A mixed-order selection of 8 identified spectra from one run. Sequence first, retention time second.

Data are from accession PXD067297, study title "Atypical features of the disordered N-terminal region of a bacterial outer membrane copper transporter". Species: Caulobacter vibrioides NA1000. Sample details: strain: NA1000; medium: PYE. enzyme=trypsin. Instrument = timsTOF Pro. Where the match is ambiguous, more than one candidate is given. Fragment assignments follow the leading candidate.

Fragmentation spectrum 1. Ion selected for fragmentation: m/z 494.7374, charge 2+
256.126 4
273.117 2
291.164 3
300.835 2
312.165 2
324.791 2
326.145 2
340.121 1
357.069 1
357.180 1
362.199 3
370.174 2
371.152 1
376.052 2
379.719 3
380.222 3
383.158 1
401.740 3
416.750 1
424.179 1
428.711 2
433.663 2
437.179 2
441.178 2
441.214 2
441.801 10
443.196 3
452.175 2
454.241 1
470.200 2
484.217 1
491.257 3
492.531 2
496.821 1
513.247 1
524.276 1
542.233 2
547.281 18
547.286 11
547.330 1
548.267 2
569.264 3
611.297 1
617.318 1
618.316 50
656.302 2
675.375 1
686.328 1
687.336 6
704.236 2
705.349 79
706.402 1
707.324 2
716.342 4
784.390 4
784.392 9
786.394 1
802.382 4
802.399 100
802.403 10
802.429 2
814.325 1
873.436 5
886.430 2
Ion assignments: 291.16 [y3 +GSK], 362.20 [y4 +A], 547.29 [y7 +GGA], 618.32 [y8 +A], 705.35 [y9 +S], 802.40 [y10 +P], 873.44 [y11 +A], 371.15 [b4], 687.34 [y9-H2O], 784.39 [y10-H2O], 428.71 [y11-NH3++], 424.18 [b5-H2O], 256.13 [a3], 273.12 [internal-SAGG]
Top candidate: DAPSAGGAAGSK - high, 99%
Recorded at 11.9 min

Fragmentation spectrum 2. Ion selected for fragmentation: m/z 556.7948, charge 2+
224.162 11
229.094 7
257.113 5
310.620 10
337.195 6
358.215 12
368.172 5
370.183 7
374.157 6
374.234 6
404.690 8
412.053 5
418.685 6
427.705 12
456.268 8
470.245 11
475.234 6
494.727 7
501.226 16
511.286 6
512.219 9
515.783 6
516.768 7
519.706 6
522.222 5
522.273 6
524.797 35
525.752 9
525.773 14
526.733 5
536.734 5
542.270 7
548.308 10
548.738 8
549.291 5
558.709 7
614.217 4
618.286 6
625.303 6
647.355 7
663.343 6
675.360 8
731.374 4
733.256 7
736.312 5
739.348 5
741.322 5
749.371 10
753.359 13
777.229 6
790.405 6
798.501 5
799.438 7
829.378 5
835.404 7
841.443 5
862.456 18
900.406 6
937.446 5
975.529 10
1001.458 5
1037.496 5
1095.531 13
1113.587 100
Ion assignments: 374.23 [y3 +NLK], 862.46 [y7], 975.53 [y8 +L], 512.22 [b4], 625.30 [b5 +L], 739.35 [b6 +N], 370.18 [b6++], 731.37 [y6-NH3], 835.40 [b7-H2O], 418.69 [b7-NH3++], 475.23 [b8-NH3++], 337.20 [a3], 524.80 [precursor-CH4SO++]
Top candidate: HLNM(ox)LNNLK - fairly high, 95%
Recorded at 20.2 min

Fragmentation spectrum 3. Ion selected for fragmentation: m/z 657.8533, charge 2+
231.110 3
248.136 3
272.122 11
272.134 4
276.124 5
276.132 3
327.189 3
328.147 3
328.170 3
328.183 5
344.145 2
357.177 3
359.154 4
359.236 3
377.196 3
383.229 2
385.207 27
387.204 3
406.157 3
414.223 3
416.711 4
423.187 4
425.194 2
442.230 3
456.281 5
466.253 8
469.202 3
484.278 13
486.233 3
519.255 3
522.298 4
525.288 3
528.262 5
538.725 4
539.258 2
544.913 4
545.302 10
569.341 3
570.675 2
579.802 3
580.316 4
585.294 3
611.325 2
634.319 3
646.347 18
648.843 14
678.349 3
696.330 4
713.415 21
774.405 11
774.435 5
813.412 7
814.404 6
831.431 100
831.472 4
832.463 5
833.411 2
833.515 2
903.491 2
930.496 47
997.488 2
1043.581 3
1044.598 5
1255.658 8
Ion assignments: 359.24 [y3 +ALR], 545.30 [y5 +GE], 646.35 [y6 +T], 774.41 [y7 +Q], 831.43 [y8 +G], 930.50 [y9 +V], 1043.58 [y10 +L], 522.30 [y10++], 579.80 [y11++ +D], 272.12 [b3 +GVD], 385.21 [b4 +L], 484.28 [b5 +V], 813.41 [y8-H2O], 814.40 [y8-NH3], 456.28 [a5], 648.84 [precursor-H2O++], 328.18 [internal-VDL], 359.15 [internal-TGEA]
Top candidate: GVDLVGQTGEALR - high, 99%
Recorded at 30.6 min

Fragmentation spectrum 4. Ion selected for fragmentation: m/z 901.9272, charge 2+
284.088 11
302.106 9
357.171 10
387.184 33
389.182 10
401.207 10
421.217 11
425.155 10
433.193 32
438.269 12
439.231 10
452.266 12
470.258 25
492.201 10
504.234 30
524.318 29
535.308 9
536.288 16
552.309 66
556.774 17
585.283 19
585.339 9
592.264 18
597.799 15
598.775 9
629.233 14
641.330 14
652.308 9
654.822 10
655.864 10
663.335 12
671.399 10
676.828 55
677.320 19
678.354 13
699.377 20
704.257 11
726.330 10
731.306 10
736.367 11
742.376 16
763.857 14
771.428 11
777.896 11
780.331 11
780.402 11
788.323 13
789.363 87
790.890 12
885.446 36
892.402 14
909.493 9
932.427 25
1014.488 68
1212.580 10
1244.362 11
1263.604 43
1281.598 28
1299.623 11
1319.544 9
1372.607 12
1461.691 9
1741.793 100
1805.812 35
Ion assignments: 433.19 [y4], 504.23 [y5 +A], 789.36 [y8 +PTS], 439.23 [b4], 552.31 [b5 +I], 699.38 [b6 +F], 885.45 [b8 +AD], 1014.49 [b9 +E], 1212.58 [b11 +PT], 1299.62 [b12 +S], 421.22 [b4-H2O], 1281.60 [b12-H2O], 524.32 [a5], 438.27 [internal-PNLI], 470.26 [internal-PTSAL], 585.34 [internal-PNLIF]
Top candidate: NPNLIFADEPTSALDGE - high, 99%
Recorded at 48.3 min

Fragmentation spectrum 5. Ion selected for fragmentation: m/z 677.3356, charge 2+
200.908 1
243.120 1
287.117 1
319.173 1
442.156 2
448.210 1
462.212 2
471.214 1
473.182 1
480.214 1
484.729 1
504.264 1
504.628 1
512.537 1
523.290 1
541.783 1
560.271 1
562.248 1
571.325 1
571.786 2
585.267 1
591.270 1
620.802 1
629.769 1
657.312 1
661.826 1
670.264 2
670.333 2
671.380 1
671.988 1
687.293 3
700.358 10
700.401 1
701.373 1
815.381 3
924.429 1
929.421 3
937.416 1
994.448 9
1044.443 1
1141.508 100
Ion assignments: 700.36 [y6], 815.38 [y7 +D], 929.42 [y8 +N], 1044.44 [y9 +D], 1141.51 [y10 +P], 620.80 [y11++ +V], 562.25 [y10-H2O++], 442.16 [internal-PDND]
Top candidate: LVPDNDPDRLAE - high, 99%
Recorded at 24.4 min

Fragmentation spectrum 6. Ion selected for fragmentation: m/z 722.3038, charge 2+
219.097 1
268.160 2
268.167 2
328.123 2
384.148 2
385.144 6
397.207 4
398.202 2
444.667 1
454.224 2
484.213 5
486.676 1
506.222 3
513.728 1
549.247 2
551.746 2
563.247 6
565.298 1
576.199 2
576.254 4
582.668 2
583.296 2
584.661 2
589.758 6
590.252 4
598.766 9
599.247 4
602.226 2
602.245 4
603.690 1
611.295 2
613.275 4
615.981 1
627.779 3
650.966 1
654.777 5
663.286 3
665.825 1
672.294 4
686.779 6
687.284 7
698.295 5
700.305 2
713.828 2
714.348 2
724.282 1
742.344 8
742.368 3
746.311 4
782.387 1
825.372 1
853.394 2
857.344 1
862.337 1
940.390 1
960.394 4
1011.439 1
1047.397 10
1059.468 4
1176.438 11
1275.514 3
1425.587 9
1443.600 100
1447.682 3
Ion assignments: 328.12 [y3 +HGD], 385.14 [y4 +G], 484.21 [y5 +V], 599.25 [y6 +D], 746.31 [y7 +F], 1047.40 [y10 +GED], 1176.44 [y11 +E], 1275.51 [y12 +V], 686.78 [y13++ +P], 268.17 [b3 +APV], 397.21 [b4 +E], 454.22 [b5 +G], 698.30 [b7 +ED], 960.39 [b9 +FD], 1059.47 [b10 +V], 1443.60 [precursor], 687.28 [y13++ isotope]
Top candidate: APVEGEDFDVGHGD - high, 99%
Recorded at 24.9 min

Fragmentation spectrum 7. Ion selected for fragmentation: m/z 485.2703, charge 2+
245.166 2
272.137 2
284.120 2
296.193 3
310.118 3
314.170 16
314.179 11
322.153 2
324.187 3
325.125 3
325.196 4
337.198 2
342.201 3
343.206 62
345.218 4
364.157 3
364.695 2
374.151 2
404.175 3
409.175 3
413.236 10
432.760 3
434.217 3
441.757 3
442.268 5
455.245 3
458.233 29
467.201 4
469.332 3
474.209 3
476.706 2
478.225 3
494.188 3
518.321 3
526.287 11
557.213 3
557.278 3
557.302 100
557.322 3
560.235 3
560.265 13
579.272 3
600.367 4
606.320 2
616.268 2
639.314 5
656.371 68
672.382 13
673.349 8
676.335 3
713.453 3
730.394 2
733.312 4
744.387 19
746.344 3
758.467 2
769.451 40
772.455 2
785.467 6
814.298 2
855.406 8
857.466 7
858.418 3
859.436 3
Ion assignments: 343.21 [y3 +PAR], 458.23 [y4 +D], 557.30 [y5 +V], 656.37 [y6 +V], 769.45 [y7 +L], 314.17 [b3 +AEL], 413.24 [b4 +V], 325.20 [y3-H2O], 284.12 [internal-DPA], 324.19 [internal-ELV-H2O], 342.20 [internal-ELV]
Top candidate: AELVVDPAR - high, 99%
Recorded at 25.5 min

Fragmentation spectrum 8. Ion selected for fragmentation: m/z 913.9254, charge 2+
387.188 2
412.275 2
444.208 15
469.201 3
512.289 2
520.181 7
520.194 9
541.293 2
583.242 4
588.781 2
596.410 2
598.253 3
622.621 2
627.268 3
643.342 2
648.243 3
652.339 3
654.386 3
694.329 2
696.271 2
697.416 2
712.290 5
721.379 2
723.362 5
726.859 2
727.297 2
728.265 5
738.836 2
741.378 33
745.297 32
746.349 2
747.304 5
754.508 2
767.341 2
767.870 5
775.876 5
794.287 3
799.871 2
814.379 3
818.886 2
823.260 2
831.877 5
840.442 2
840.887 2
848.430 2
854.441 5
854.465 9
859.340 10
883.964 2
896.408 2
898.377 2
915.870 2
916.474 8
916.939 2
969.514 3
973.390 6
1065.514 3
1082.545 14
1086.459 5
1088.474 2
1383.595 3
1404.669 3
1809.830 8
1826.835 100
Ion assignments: 520.19 [y4], 648.24 [y5 +Q], 745.30 [y6 +P], 859.34 [y7 +N], 973.39 [y8 +N], 1086.46 [y9 +L], 444.21 [b4], 741.38 [b7 +PSI], 854.47 [b8 +L], 1082.55 [b10 +NN], 775.88 [b14++], 727.30 [y6-H2O], 728.27 [y6-NH3], 723.36 [b7-H2O], 1065.51 [b10-NH3], 1404.67 [b13-NH3], 831.88 [b15-NH3++], 1826.84 [precursor], 469.20 [internal-PQNE]
Top candidate: AEKDPSILNNPQNEEE - high, 99%
Recorded at 23.8 min